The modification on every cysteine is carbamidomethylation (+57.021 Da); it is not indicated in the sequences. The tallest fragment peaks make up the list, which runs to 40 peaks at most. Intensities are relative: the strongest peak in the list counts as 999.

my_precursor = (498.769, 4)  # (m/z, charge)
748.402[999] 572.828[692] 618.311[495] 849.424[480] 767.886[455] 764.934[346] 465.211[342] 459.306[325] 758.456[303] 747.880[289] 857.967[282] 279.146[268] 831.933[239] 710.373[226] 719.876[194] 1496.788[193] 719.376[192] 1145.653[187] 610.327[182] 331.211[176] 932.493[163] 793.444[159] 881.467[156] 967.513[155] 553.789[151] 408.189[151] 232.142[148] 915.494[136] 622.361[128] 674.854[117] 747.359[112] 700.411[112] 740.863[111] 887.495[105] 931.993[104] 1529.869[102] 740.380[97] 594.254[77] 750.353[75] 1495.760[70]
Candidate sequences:
1. FNEGERVRTELADKVTK [near certain]
Modifications: none
Explained intensity: 73%
Bond coverage: 15 of 16
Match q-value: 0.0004
Source protein: Myosin-9 (MYH9, P35579)
Location: 1261-1277
Residues the ladder does not order: R8-T9
Fragment ions: z2+ 232.142 | c2+ 279.146 | z3+ 331.211 | c3+ 408.189 | z4+ 459.306 | c4+ 465.211 | c9++ 553.789 | z10++ 572.828 | c5+ 594.254 | z16+++ 610.327 | c10++ 618.311 | z11++ 622.361 | c11++ 674.854 | z12++ 700.411 | c12++ 710.373 | c6+ 750.353 | z7+ 758.456 | z13++ 764.934 | c13++ 767.886 | z14++ 793.444 | c14++ 831.933 | c7+ 849.424 | z15++ 857.967 | c15++ 881.467 | z8+ 887.495 | c16++ 931.993 | c16++ 13C 932.493 | z10+H+ 1145.653 | z13+H+ 1529.869

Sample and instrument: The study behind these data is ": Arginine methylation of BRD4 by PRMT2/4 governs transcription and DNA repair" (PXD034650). organism=Homo sapiens. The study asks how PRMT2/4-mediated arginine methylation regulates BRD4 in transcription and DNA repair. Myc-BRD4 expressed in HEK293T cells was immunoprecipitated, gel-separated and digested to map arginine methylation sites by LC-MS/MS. Enzyme used for proteolysis: trypsin. Recorded with ETD fragmentation (instrument: Orbitrap Fusion Lumos).